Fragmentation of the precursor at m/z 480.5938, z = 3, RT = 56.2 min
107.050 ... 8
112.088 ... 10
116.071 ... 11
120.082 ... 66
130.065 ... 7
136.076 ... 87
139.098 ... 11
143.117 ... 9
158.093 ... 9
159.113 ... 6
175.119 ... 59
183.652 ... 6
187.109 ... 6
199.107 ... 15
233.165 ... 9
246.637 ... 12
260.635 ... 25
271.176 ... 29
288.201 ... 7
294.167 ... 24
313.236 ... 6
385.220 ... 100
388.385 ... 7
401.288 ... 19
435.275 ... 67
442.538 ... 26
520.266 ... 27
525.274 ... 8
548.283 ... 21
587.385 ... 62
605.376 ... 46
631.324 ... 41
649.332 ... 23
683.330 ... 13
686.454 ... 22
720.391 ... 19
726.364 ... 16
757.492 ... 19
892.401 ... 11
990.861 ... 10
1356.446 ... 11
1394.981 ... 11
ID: RLDYTADGLFLR
Confidence: 99%
Mods: none
Formula: C65H102N18O19
Matched intensity: 58%
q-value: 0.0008
Residues whose order the peaks leave open: R1-D3, A6-D7, G8-L9
Peak assignments:
y1 175.119
y2 288.201
y3 435.275
y5 605.376
b3 385.220
b4 548.283
b5 649.332
y1-NH3 158.093
y2-NH3 271.176
b5-H2O 631.324
p++ 720.391
Imm-R-NH3 112.088
Imm-F 120.082
Imm-Y 136.076
Probably co-isolated: RHPEYAVSVLLR (3+, m/z 480.61): b2 294.167, y3 401.288, b4 520.266, y5 587.385, b5 683.330, y6 686.454, y7 757.492

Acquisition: Recorded for this sample: material: cell pellet. Digestion was done with trypsin. Recorded on Q Exactive.